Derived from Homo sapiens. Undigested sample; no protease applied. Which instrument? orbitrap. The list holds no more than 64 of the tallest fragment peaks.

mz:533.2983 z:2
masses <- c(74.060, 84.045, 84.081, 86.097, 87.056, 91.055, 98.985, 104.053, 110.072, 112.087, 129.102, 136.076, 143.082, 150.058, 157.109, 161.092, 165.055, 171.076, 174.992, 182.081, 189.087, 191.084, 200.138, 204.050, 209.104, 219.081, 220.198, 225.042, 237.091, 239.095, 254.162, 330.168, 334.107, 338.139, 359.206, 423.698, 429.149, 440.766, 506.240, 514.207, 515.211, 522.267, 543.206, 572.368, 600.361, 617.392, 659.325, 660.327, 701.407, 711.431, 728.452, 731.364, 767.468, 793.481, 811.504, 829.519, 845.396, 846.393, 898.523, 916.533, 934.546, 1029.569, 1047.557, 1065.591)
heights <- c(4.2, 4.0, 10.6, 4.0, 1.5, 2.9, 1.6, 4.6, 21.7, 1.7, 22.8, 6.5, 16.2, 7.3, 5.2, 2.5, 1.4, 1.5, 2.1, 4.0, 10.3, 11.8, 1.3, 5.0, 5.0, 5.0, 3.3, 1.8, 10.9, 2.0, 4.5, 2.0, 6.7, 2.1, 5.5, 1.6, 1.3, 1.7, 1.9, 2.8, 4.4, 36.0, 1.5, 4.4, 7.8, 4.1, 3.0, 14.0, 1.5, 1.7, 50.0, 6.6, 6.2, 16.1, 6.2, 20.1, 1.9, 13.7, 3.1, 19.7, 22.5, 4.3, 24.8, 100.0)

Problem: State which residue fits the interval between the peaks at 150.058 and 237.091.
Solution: The two peaks differ by 87.033; this matches serine (S), residue mass 87.032.

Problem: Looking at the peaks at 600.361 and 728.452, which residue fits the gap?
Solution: Gap of 128.091 observed, consistent with residue mass 128.095 for lysine (K).

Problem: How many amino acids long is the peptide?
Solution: A total of 9 residues.

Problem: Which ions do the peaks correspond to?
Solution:
- 150.058: y1 +M
- 237.091: y2 +S
- 338.139: y3 +T
- 254.162: b2 +RP
- 600.361: b5 +KFA
- 728.452: b6 +K
- 829.519: b7 +T
- 916.533: b8 +S
- 219.081: y2-H2O
- 711.431: b6-NH3
- 811.504: b7-H2O
- 898.523: b8-H2O
- 572.368: a5
- 1065.591: prec
- 74.060: Imm-T
- 84.081: Imm-K-NH3
- 104.053: Imm-M
- 112.087: Imm-R-NH3

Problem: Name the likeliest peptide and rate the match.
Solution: RPKFAKTSM (very strong, 99%)

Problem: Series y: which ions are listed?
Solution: y1, y2 and y3.

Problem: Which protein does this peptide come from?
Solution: Lactosylceramide alpha-2,3-sialyltransferase (ST3GAL5, Q9UNP4), residues 121 to 129.

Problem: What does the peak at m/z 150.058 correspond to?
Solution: What appears at m/z 150.058 is y1, namely the last residue (M), charge 1+.

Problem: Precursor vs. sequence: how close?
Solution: The expected m/z is 533.2973, making the error +1.8 ppm.